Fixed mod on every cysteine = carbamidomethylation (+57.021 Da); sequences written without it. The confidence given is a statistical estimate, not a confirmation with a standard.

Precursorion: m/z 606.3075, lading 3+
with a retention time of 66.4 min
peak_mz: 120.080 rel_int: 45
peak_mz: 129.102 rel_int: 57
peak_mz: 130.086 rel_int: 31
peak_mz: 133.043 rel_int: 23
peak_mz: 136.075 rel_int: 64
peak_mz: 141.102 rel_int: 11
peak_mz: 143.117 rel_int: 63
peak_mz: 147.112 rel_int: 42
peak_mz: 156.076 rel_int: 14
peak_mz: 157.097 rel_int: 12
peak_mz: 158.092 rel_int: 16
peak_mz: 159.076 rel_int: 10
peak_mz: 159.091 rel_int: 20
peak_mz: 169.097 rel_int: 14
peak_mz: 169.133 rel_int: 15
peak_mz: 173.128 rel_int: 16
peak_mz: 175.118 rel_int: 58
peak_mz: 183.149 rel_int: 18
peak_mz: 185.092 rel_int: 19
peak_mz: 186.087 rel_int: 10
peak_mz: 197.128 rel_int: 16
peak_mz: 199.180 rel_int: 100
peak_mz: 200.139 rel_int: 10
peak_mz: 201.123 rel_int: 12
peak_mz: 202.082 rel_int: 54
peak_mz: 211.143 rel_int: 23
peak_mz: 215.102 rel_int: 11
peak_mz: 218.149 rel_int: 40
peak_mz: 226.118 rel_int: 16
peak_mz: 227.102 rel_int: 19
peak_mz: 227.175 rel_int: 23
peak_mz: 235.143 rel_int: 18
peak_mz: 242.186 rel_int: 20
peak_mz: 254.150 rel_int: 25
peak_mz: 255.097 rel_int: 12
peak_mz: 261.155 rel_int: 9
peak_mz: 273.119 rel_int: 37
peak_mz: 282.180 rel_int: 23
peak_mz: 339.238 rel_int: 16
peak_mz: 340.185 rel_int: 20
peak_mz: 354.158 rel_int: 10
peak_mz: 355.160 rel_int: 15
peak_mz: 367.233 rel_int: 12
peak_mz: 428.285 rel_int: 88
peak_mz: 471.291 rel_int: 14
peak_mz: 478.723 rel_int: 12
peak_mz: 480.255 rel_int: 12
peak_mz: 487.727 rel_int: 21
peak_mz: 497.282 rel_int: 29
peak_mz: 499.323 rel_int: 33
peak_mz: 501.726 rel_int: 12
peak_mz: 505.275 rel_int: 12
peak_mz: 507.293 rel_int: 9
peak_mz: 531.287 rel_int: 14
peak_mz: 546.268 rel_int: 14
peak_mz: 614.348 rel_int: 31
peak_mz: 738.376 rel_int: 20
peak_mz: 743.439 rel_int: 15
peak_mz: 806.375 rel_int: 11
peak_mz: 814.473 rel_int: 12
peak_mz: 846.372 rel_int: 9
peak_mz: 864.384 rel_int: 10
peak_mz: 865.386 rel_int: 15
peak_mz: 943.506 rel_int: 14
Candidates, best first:
1. [Delta:H(2)C(2)]-SEAAHQGVITWNPPQR, probability 30%
Measured neutral mass: 1815.901 Da
Ions assigned: 158.092 y1-NH3; 159.091 W immonium; 175.118 y1; 215.102 a2; 354.158 b7 2+; 480.255 y4-NH3; 497.282 y4; 806.375 b8

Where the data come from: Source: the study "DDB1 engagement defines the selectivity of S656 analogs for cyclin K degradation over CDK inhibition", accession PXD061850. Sample species: Homo sapiens. The protease here was trypsin. The measurements used Q Exactive HF as the mass spectrometer and HCD for fragmentation.